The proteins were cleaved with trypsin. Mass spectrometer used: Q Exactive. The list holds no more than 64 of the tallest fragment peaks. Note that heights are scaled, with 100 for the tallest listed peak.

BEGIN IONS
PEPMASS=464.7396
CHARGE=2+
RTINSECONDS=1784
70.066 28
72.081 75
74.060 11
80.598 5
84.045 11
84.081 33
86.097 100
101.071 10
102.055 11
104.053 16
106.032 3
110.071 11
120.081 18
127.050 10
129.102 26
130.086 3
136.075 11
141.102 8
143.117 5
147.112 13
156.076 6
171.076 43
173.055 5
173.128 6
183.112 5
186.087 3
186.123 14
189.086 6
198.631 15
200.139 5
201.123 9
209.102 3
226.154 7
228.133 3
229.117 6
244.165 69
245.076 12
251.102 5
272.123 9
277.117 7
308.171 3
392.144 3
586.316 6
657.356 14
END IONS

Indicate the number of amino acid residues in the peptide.
A total of 9 residues.

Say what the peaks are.
m/z 147.112: y(1) +K
m/z 244.165: y(2) +P
m/z 586.316: y(5) +NLD
m/z 657.356: y(6) +A
m/z 173.055: b(2) +GD
m/z 272.123: b(3) +V
m/z 129.102: y(1)-H2O
m/z 130.086: y(1)-NH3
m/z 226.154: y(2)-H2O
m/z 186.087: int AN
m/z 200.139: int NL-CO
m/z 201.123: int LD-CO
m/z 228.133: int NL
m/z 229.117: int LD
m/z 70.066: imm P
m/z 72.081: imm V
m/z 84.081: imm K-NH3
m/z 86.097: imm L/I

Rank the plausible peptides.
GDVANLDPK (0.99)

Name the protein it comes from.
Solute carrier family 7 member 5 (SLC7A5, A0A3Q1LKY5), residues 220 to 228.

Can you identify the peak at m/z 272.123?
The signal at m/z 272.123 corresponds to b(3), namely the first 3 residues (GDV), charge 1+.

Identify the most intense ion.
m/z 86.097 is identified as imm L/I, representing the immonium ion of leucine or isoleucine.

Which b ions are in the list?
b2 and b3.